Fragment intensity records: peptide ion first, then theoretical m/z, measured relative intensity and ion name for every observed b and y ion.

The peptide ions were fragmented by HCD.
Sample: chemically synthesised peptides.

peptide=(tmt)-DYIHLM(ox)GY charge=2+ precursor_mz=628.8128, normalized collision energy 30
182.0812(2%) = y1; 239.1026(4%) = y2;
345.1971(5%) = b1; 379.7054(100%) = b4++;
386.1380(23%) = y3; 436.2474(46%) = b5++;
499.2221(9%) = y4; 508.2605(11%) = b2;
509.7651(60%) = b6++; 538.2758(17%) = b7++;
621.3445(47%) = b3; 636.2810(6%) = y5;
758.4034(37%) = b4; 871.4875(11%) = b5

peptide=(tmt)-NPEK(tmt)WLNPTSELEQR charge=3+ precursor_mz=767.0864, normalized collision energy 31
613.8685(50%) = b6++; 670.8900(100%) = b7++;
959.4792(50%) = y8; 978.5231(50%) = y14++;
1073.5222(50%) = y9

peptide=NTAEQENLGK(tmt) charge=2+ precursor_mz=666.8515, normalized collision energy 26
216.0979(36%) = b2; 287.1350(12%) = b3;
376.2757(14%) = y1; 416.1776(15%) = b4;
433.2972(100%) = y2; 459.2663(6%) = y6++;
544.2361(9%) = b5; 546.3813(26%) = y3;
559.3062(5%) = y8++; 609.8300(7%) = y9++;
660.4242(51%) = y4; 673.2787(10%) = b6;
789.4668(33%) = y5; 900.4058(11%) = b8;
917.5254(29%) = y6; 1046.5680(24%) = y7;
1117.6051(9%) = y8

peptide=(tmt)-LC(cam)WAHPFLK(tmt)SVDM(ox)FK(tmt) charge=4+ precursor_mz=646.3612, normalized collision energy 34
343.2543(7%) = b1; 376.2757(20%) = y1;
449.2338(80%) = b5++; 497.7602(5%) = b6++;
503.2849(15%) = b2; 523.3442(12%) = y2;
537.9793(10%) = b9+++; 562.6616(73%) = y10+++;
566.9900(7%) = b10+++; 571.2944(7%) = b7++;
600.0128(12%) = b11+++; 608.3478(10%) = y11+++;
627.8364(5%) = b8++; 638.3551(34%) = b12+++;
664.8860(12%) = y7++; 670.3796(17%) = y3;
689.3643(20%) = b3; 721.4281(29%) = y8++;
760.4014(100%) = b4; 785.4065(15%) = y4;
794.9623(10%) = y9++; 843.4886(80%) = y10++;
897.4603(34%) = b5; 912.0181(2%) = y11++;
971.5070(2%) = y6

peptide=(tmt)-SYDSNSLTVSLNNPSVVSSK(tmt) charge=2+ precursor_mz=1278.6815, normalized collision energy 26
317.2022(10%) = b1; 376.2757(21%) = y1;
463.3078(23%) = y2; 480.2656(10%) = b2;
550.3398(74%) = y3; 595.2925(100%) = b3;
649.4082(65%) = y4; 748.4766(13%) = y5;
796.3675(14%) = b5; 883.3995(21%) = b6;
932.5614(98%) = y7; 996.4836(42%) = b7;
1046.6044(29%) = y8; 1097.5312(28%) = b8;
1120.5840(7%) = y19++; 1160.6472(33%) = y9;
1196.5996(65%) = b9; 1273.7313(18%) = y10;
1283.6317(13%) = b10; 1360.7633(58%) = y11;
1396.7157(15%) = b11; 1459.8318(8%) = y12;
1510.7587(16%) = b12; 1560.8794(16%) = y13;
1624.8016(16%) = b13

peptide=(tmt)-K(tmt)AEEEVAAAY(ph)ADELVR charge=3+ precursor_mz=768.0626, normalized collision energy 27
175.1190(25%) = y1; 274.1874(7%) = y2;
294.2177(4%) = b1++; 329.7362(2%) = b2++;
387.2714(12%) = y3; 394.2575(17%) = b3++;
458.7788(20%) = b4++; 508.7261(8%) = y8++;
516.3140(46%) = y4; 523.3001(51%) = b5++;
544.2446(13%) = y9++; 572.8344(82%) = b6++;
579.7632(5%) = y10++; 587.4281(2%) = b1;
608.3529(100%) = b7++; 631.3409(6%) = y5;
643.8715(69%) = b8++; 679.3900(37%) = b9++;
702.3781(10%) = y6; 800.9048(19%) = b10++;
836.4234(7%) = b11++; 893.9369(46%) = b12++;
945.4077(15%) = y7; 958.4582(17%) = b13++;
1015.0002(10%) = b14++; 1016.4448(19%) = y8;
1045.5930(3%) = b5; 1064.5344(10%) = b15++;
1087.4819(23%) = y9; 1144.6614(5%) = b6;
1158.5190(21%) = y10; 1215.6985(4%) = b7;
1257.5875(5%) = y11; 1386.6301(3%) = y12;
1515.6727(2%) = y13

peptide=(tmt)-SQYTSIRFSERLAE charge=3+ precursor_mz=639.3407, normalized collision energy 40
148.0604(47%) = y1; 219.0975(34%) = y2;
317.2022(23%) = b1; 332.1816(9%) = y3;
426.2165(2%) = y7++; 445.2608(100%) = b2;
488.2827(30%) = y4; 504.2671(4%) = y8++;
533.2982(20%) = b7++; 560.8091(7%) = y9++;
604.3251(6%) = y10++; 606.8323(4%) = b8++;
608.3242(53%) = b3; 617.3253(13%) = y5;
650.3484(7%) = b9++; 654.8489(5%) = y11++;
704.3574(33%) = y6; 709.3718(29%) = b4;
714.8697(39%) = b10++; 736.3806(9%) = y12++;
792.9202(4%) = b11++; 796.4039(35%) = b5;
800.4099(7%) = y13++; 851.4258(48%) = y7;
909.4879(7%) = b6

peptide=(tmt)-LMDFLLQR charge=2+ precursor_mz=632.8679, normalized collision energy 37
175.1190(68%) = y1; 303.1775(8%) = y2;
343.2543(31%) = b1; 416.2616(7%) = y3;
474.2948(12%) = b2; 529.3456(5%) = y4;
589.3217(100%) = b3; 676.4141(93%) = y5;
736.3901(65%) = b4; 791.4410(11%) = y6;
849.4742(65%) = b5; 922.4815(26%) = y7;
962.5582(24%) = b6; 1090.6168(13%) = b7

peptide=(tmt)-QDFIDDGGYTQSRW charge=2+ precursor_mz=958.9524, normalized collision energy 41
205.0972(8%) = y1; 358.2288(33%) = b1;
361.1983(5%) = y2; 448.2303(7%) = y3;
473.2557(100%) = b2; 576.2889(4%) = y4;
620.3242(39%) = b3; 677.3365(5%) = y5;
733.4082(12%) = b4; 848.4351(21%) = b5;
954.4428(53%) = y8; 963.4621(22%) = b6;
1020.4836(5%) = b7; 1069.4697(17%) = y9;
1077.5050(19%) = b8; 1184.4967(5%) = y10;
1240.5684(3%) = b9; 1444.6492(4%) = y12

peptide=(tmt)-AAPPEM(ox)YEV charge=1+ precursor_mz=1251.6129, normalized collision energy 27
301.2073(8%) = b1; 372.2444(42%) = b2;
469.2972(9%) = b3; 695.3926(12%) = b5;
842.4280(8%) = b6; 880.3757(100%) = y7;
951.4128(21%) = y8; 1005.4913(6%) = b7;
1134.5339(10%) = b8

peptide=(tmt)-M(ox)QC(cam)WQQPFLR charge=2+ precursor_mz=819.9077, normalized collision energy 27
175.1190(100%) = y1; 288.2030(17%) = y2;
377.2056(42%) = b1; 505.2642(15%) = b2;
532.3242(100%) = y4; 660.3828(23%) = y5;
974.5207(17%) = y7; 979.4327(27%) = b5;
1107.4913(77%) = b6; 1134.5513(25%) = y8;
1262.6099(40%) = y9

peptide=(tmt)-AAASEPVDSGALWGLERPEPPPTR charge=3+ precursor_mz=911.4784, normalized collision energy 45
175.1190(45%) = y1; 276.1666(3%) = y2;
301.2073(46%) = b1; 372.2444(43%) = b2;
373.2194(7%) = y3; 443.2816(36%) = b3;
470.2722(19%) = y4; 475.2643(4%) = y8++;
530.3136(35%) = b4; 567.3250(100%) = y5;
659.3562(82%) = b5; 756.4089(7%) = b6;
793.4203(17%) = y7; 855.4774(6%) = b7;
881.9654(11%) = y16++; 970.5043(14%) = b8;
1037.5394(4%) = y19++; 1057.5364(2%) = b9;
1114.5577(7%) = b10; 1185.5948(6%) = b11

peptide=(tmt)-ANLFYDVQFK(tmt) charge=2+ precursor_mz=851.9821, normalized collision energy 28
301.2073(29%) = b1; 376.2757(30%) = y1;
415.2502(25%) = b2; 523.3442(36%) = y2;
528.3343(46%) = b3; 651.4027(38%) = y3;
675.4027(50%) = b4; 750.4711(100%) = y4;
838.4661(26%) = b5; 865.4981(44%) = y5;
953.4930(97%) = b6; 1028.5614(38%) = y6;
1052.5614(26%) = b7; 1175.6299(50%) = y7;
1180.6200(21%) = b8; 1288.7139(13%) = y8;
1327.6884(8%) = b9; 1402.7568(16%) = y9

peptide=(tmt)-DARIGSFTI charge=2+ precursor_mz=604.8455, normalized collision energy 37
132.1019(25%) = y1; 233.1496(80%) = y2;
343.2133(4%) = b4++; 345.1971(91%) = b1;
371.7241(11%) = b5++; 380.2180(3%) = y3;
415.2401(28%) = b6++; 416.2343(10%) = b2;
488.7743(30%) = b7++; 539.2982(57%) = b8++;
572.3354(7%) = b3; 637.3555(2%) = y6;
742.4409(3%) = b5; 793.4567(4%) = y7;
829.4730(4%) = b6; 864.4938(100%) = y8;
976.5413(3%) = b7; 1077.5890(2%) = b8